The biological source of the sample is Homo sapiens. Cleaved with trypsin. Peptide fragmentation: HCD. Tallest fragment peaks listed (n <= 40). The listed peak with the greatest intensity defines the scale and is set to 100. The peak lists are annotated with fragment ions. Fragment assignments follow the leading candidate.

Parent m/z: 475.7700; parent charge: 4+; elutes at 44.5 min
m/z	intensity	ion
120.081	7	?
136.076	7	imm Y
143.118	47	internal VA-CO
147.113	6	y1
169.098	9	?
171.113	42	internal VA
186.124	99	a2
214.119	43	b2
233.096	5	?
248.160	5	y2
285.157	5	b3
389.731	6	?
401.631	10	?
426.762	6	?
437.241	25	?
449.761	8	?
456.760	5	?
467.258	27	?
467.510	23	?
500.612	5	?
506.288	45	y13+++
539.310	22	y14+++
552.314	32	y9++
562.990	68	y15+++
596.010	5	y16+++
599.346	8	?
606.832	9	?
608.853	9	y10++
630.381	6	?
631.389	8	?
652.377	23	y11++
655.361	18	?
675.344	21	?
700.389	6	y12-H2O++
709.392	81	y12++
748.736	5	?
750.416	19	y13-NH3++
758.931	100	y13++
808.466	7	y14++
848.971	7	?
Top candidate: NVAVVNSLYKLHQSVTK
Conf.: confident, 99%
Runners-up: n/a
Chemical formula: C85H142N24O25; Precursor mass error: -3.6 ppm; Matched intensity: 75%; Bond coverage: 10 of 16; Protein: Conserved oligomeric Golgi complex subunit 5 (COG5, Q9UP83); Species: Homo sapiens